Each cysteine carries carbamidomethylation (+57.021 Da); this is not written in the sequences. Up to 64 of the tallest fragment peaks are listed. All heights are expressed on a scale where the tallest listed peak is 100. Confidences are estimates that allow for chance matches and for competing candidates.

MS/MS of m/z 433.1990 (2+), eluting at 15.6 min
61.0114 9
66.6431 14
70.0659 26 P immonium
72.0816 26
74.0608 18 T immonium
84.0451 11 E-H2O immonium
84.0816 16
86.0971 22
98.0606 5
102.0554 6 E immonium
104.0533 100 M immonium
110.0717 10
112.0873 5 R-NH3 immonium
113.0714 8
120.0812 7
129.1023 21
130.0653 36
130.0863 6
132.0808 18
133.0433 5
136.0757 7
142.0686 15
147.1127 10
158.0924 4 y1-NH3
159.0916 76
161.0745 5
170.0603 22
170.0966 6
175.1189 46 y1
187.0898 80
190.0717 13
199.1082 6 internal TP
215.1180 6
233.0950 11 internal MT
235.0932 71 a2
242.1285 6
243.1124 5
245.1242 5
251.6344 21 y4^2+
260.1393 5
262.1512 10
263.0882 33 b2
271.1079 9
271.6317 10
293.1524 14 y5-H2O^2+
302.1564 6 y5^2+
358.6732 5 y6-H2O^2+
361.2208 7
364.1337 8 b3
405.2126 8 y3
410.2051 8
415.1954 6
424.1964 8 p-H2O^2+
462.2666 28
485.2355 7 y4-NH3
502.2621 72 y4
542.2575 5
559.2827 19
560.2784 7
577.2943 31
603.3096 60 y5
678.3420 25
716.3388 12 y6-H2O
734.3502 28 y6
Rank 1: MMTPTER
Confidence: confident
Other contenders: none close
Modifications: none
Molecular formula: C34H60N10O12S2
Cleavages seen: 5 of 6
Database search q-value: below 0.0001
Protein match: Aromatic amino acid hydroxylase, biopterin-dependent (MXAN_5127, Q1D242)
Residues: 2-8
Measured neutral mass: 864.383 Da
Order not fixed by the main ion series: T5-E6

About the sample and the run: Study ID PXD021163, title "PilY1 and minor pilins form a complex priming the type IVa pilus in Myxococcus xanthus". Sample source (organism): Myxococcus xanthus DK 1622. Recorded for this sample: strain: DK1622 derivative. Protease: trypsin. The instrument used was Q Exactive.